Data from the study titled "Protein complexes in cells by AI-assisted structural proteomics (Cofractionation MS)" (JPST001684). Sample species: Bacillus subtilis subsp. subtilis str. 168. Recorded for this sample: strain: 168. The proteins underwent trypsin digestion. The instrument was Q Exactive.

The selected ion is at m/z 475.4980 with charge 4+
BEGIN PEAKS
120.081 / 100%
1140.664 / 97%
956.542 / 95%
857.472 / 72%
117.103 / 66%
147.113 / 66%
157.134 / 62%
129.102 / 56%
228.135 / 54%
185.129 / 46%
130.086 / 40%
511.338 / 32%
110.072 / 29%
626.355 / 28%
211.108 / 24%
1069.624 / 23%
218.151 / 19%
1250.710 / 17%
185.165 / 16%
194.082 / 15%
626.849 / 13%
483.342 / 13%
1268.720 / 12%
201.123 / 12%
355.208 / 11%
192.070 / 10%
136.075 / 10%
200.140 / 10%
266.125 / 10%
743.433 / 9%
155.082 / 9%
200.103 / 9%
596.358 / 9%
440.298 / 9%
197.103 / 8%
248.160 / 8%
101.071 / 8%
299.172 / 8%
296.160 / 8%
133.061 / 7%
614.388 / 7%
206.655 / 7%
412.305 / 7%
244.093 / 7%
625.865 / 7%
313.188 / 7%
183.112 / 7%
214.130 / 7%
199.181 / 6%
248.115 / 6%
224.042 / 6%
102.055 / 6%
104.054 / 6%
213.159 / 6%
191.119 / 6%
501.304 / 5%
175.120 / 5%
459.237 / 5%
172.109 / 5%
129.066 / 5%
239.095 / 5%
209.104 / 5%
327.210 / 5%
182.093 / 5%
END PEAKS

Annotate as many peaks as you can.
147.113 y1; 218.151 y2; 355.208 y3; 596.358 y5; 214.130 b2; 327.210 b3; 440.298 b4; 511.338 b5; 129.102 y1-H2O; 130.086 y1-NH3; 200.140 y2-H2O; 201.123 y2-NH3; 197.103 b2-NH3; 412.305 a4; 483.342 a5; 313.188 int. ALQ; 101.071 Q immonium; 110.072 H immonium; 120.081 F immonium

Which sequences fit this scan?
#1 GRLIAFDQDDTALQHAK 0.99

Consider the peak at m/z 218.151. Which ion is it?
The ion at m/z 218.151 is y2, corresponding to the last 2 residues (AK), charge 1+.

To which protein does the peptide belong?
Ribosomal RNA small subunit methyltransferase H (rsmH, Q07876), residues 46 to 62.